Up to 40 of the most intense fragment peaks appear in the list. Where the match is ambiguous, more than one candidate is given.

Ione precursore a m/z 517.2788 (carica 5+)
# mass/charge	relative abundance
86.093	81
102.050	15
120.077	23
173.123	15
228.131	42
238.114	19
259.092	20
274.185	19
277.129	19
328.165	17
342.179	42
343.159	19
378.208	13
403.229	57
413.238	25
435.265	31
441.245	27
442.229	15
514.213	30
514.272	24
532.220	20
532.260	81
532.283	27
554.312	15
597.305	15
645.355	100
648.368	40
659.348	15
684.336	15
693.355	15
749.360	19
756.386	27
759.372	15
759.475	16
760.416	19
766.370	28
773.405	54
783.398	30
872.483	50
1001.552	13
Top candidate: INNVIDNLIVAPGTFEVQIEEVR, probability 0.90
Molecular formula: C115H188N30O37 | Monoisotopic mass: 2581.3752 Da | Explained intensity: 52% | Backbone bonds with an ion: 10 of 22 | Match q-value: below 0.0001 | Source protein: Interleukin enhancer-binding factor 2 (ILF2, Q12905) | Residues: 81-103 | Stretches of unproven order: I1-N2, I5-N7, L8-E16, V22-R23
Matched peaks: b2 228.13, int(EE) 259.09, y2 274.19, b3 342.18, int(IDN) 343.16, y6-H2O²⁺ 378.21, y3 403.23, b4 441.25, int(NVID) 442.23, y4-H2O 514.27, y4 532.28, y5 645.36, y12-H2O²⁺ 693.36, y6-NH3 756.39, b7-NH3 766.37, y6 773.41, b7 783.40, y7 872.48

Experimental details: Organism: Homo sapiens. Recorded for this sample: material: induced pluripotent stem cells; strain: 32R1-P32. Proteolytic enzyme: trypsin. Acquired on TripleTOF 5600.